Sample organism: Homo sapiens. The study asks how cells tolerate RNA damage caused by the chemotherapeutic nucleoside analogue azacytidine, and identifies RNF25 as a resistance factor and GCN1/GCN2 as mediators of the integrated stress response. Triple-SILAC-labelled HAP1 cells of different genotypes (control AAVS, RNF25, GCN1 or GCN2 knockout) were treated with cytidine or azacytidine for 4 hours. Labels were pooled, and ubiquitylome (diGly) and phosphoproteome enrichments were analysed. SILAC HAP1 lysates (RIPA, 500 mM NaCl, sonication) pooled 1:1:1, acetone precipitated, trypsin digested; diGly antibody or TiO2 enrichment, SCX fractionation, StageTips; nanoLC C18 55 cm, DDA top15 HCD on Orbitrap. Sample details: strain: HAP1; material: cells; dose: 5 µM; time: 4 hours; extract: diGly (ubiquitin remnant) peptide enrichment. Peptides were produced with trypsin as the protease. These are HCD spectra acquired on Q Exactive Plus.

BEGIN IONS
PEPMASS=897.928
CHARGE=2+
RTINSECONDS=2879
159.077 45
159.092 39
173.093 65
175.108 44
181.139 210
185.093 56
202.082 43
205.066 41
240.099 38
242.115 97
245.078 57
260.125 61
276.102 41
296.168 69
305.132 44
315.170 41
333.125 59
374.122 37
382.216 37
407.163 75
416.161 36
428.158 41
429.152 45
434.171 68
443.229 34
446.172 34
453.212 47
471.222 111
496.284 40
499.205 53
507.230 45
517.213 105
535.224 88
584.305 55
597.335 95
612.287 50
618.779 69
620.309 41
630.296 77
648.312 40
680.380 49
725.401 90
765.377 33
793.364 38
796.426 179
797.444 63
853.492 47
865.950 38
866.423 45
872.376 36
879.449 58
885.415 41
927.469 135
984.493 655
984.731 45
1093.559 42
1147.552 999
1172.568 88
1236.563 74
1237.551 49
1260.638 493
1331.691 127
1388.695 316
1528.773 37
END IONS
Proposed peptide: TTGM[Oxidation]GAIYGMAQTTVDR[Label:13C(6)] (99%)
Modifications: oxidation on M4 and a heavy SILAC label on R17
Elemental formula: C67[13C]6H121N21O27S2
Calculated mass: 1793.8383 Da
Explained intensity: 74%
Bond coverage: 13 of 16
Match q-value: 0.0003
Protein: Sphingosine-1-phosphate lyase 1 (SGPL1, O95470)
Position in protein: 519-535
Taxon: Homo sapiens
Order taken from the database: T1-G3, T14-V15
Fragment ions:
* 1147.55 = y10
* 984.49 = y9
* 1260.64 = y11
* 1388.70 = y13
* 181.14 = y1
* 796.43 = y7
* 927.47 = y8
* 1331.69 = y12
* 471.22 = b6-CH4SO
* 517.21 = b6-H2O
* 242.12 = b3-H2O
* 597.34 = y5
* 725.40 = y6
* 535.22 = b6
* 630.30 = b7-H2O
* 407.16 = b4
* 296.17 = y2
* 260.13 = b3
* 333.13 = int GM[Oxidation]GA
* 185.09 = b2-H2O
* 584.31 = b7-CH4SO
* 159.08 = int TG
* 507.23 = a6
* 175.11 = a2
* 205.07 = int GM[Oxidation]
* 276.10 = int M[Oxidation]GA
* 620.31 = a7
* 648.31 = b7
* 496.28 = y4
* 793.36 = b8-H2O
* 446.17 = b5-H2O